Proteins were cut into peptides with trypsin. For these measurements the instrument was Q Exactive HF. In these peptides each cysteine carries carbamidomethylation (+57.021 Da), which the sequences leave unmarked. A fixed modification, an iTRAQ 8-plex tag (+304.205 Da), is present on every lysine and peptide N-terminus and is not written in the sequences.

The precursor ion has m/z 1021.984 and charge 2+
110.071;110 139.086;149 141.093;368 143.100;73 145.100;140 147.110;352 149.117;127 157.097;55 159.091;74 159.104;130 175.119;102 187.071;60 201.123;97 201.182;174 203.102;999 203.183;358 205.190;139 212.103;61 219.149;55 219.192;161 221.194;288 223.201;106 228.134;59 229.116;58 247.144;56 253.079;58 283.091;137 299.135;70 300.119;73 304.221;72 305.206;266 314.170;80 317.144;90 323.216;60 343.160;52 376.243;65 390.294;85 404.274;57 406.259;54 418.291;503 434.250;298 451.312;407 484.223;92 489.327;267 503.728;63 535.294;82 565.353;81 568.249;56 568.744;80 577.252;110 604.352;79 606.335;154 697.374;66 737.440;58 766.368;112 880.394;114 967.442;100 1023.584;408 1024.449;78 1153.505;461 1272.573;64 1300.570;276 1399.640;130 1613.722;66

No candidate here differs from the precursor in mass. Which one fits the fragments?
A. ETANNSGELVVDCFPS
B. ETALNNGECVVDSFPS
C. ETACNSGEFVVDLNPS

C. Counting the matched b and y ions gives 4 for A, 4 for B and 12 for C.

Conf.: very high, 99%
Interpreted peaks:
m/z 203.102: y2
m/z 1153.505: b8
m/z 434.250: b1
m/z 1300.570: b9
m/z 606.335: b3
m/z 1399.640: b10
m/z 766.368: b4
m/z 967.442: b6
m/z 317.144: y3
m/z 535.294: b2
m/z 314.170: internal-VVD
m/z 1024.449: b7
m/z 300.119: y3-NH3
m/z 299.135: y3-H2O
m/z 1613.722: b12
m/z 1272.573: a9
m/z 406.259: a1
m/z 343.160: internal-DLN